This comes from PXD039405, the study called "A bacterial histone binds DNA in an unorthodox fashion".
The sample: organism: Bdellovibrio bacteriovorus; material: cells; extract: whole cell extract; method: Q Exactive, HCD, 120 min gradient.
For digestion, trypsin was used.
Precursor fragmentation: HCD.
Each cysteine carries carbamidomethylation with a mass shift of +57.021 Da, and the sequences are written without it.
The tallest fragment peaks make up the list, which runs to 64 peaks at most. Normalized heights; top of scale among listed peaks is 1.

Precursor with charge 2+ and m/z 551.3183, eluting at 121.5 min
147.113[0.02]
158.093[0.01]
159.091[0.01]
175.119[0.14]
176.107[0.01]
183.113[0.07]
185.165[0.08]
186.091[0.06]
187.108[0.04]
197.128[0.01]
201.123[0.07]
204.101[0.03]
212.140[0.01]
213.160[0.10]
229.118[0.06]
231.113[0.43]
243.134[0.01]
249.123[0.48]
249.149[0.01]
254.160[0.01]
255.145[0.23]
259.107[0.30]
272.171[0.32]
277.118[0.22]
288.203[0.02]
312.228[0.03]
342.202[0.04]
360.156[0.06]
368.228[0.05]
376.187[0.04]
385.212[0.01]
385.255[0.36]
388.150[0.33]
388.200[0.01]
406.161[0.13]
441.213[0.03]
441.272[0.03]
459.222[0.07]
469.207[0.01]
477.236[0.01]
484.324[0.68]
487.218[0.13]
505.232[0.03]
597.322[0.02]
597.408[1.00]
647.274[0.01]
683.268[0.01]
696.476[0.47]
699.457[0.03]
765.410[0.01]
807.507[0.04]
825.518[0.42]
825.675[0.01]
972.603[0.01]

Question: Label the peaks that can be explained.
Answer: y1 = 175.12, y2 = 272.17, y3 = 385.26, y4 = 484.32, y5 = 597.41, y6 = 696.48, y7 = 825.52, b2 = 277.12, b3 = 406.16, b4 = 505.23, y1-NH3 = 158.09, y2-H2O = 254.16, y2-NH3 = 255.15, y3-NH3 = 368.23, y7-H2O = 807.51, b2-H2O = 259.11, b3-H2O = 388.15, b4-H2O = 487.22, a2 = 249.12, a4 = 477.24, int(VL-CO) = 185.17, int(EV-CO) = 201.12, int(VL) = 213.16, int(EV) = 229.12, int(VLV) = 312.23, int(EVL) = 342.20, int(FEV) = 376.19, int(EVLV) = 441.27

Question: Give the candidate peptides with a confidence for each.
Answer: EFEVLVIPR (99%)

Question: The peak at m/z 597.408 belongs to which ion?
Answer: That's y5 at m/z 597.408, in other words the last 5 residues (LVIPR), charge 1+.

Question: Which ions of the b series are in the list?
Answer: b2, b3 and b4.

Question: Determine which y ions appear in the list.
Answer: y1, y2, y3, y4, y5, y6 and y7.